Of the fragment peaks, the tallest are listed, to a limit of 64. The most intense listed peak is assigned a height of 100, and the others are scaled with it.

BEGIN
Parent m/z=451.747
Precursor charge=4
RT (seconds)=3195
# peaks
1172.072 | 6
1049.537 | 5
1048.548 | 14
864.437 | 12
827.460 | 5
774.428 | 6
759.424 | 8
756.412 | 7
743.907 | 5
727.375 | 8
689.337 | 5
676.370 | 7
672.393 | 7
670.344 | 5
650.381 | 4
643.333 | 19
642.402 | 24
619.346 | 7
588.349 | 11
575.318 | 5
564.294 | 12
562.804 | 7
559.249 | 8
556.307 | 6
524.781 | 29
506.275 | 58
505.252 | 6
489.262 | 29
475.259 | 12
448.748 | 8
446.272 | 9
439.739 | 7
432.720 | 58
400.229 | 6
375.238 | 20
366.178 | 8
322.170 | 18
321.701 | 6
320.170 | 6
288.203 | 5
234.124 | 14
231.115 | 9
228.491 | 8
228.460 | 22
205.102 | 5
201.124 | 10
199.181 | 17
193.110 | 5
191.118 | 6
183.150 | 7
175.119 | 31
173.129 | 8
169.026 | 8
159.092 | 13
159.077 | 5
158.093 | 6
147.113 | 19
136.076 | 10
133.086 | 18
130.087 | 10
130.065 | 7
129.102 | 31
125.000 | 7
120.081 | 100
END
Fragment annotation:
| m/z | ion |
|---|---|
| 175.119 | y(1) +R |
| 288.203 | y(2) +L |
| 375.238 | y(3) +S |
| 506.275 | y(4) +M |
| 643.333 | y(5) +H |
| 322.170 | y(5) 2+ |
| 756.412 | y(6) +L |
| 827.460 | y(7) +A |
| 556.307 | y(14) 3+ |
| 205.102 | b(3) 2+ +HDR |
| 864.437 | b(7) |
| 432.720 | b(7) 2+ |
| 489.262 | b(8) 2+ +L |
| 1048.548 | b(9) +A |
| 524.781 | b(9) 2+ |
| 158.093 | y(1)-NH3 |
| 505.252 | b(4)-NH3 |
What it could be:
1. HDRIVQDLALHMSLR (prob. 99%)
Modifications: none | Elemental formula: C77H130N26O22S | Matched intensity: 38% | Protein: Replication factor C subunit 1 (RFC1, P35251) | Location: 972-986 | Taxon: Homo sapiens | Measured neutral mass: 1802.959 Da

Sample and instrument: The biological source of the sample is Homo sapiens. The proteins had been digested by trypsin. The instrument was Orbitrap Exploris 480, and the fragmentation method was HCD.